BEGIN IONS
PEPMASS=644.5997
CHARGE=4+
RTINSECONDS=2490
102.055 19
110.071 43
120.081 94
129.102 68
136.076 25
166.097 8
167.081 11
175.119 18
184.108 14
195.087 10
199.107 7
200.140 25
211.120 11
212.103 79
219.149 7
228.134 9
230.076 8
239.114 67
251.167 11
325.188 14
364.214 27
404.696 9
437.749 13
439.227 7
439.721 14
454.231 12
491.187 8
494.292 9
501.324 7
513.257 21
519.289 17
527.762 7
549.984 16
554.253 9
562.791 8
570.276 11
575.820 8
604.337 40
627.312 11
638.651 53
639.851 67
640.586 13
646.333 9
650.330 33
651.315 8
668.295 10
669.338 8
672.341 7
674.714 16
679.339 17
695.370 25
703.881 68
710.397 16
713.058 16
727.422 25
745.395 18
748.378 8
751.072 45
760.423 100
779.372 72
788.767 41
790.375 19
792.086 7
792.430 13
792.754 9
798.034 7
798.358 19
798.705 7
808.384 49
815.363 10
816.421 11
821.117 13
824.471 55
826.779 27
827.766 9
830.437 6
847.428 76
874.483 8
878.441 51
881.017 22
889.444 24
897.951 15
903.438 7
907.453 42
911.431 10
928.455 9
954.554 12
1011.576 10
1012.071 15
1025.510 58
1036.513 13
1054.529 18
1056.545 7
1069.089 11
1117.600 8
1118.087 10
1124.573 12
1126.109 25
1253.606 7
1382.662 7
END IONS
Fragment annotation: y1 +R = 175.119, y4 +IGR = 501.324, y4²⁺ = 251.167, y6 +PE = 727.422, y6²⁺ = 364.214, y7 +F = 874.483, y7²⁺ = 437.749, y8²⁺ +L = 494.292, y9²⁺ +Y = 575.820, y10²⁺ +G = 604.337, y11²⁺ +A = 639.851, y12²⁺ +Q = 703.881, y13²⁺ +L = 760.423, y14²⁺ +K = 824.471, y14³⁺ = 549.984, y15²⁺ +L = 881.017, y16²⁺ +F = 954.554, y17²⁺ +N = 1011.576, y17³⁺ = 674.714, y18²⁺ +D = 1069.089, y18³⁺ = 713.058, y19²⁺ +N = 1126.109, y19³⁺ = 751.072, y20³⁺ +I = 788.767, y21³⁺ +N = 826.779, b2 +PN = 212.103, b3 +I = 325.188, b4 +N = 439.227, b5 +D = 554.253, b6 +N = 668.295, b7 +F = 815.363, b8 +L = 928.455, b9 +K = 1056.545, y6-NH3 = 710.397, y12-NH3²⁺ = 695.370, y19-NH3²⁺ = 1117.600, b8-NH3 = 911.431, a2 = 184.108, internal-NI-CO = 200.140, internal-NI = 228.134, internal-ND = 230.076, internal-NDNF = 491.187, E immonium = 102.055, F immonium = 120.081, Y immonium = 136.076, y17²⁺ iso1 = 1012.071
Candidate sequences: {"PNINDNFLKLQAGYLFPEIGRR": "99%"}
Mods: none | Molecular formula: C118H183N33O32 | Calculated monoisotopic mass: 2574.3707 Da | From protein: LL-diaminopimelate aminotransferase (Amuc_1185, B2URC5) | Location: 120-141 | Protein's organism: Akkermansia muciniphila | Order taken from the database: P17-E18, I19-R21
Probably co-isolated: HTPTLEEVFVEMTRKD (3+), giving b2 = 239.114, y4 = 519.289, y5 = 650.330, b6 = 679.339, y6 = 779.372, b7 = 808.384, y7 = 878.441, b8 = 907.453, y8 = 1025.510, b9 = 1054.529, y9 = 1124.573, y11 = 1382.662

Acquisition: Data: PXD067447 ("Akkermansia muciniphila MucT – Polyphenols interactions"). The sample material stems from Akkermansia muciniphila ATCC BAA-835. Conditions of this sample: strain: MucT (ATCC BAA-835); material: cells; medium: basal medium; treatment: vehicle control; time: 21 h. The peptides come from proteins digested with trypsin. Fragmentation: HCD; instrument: Orbitrap Exploris 480.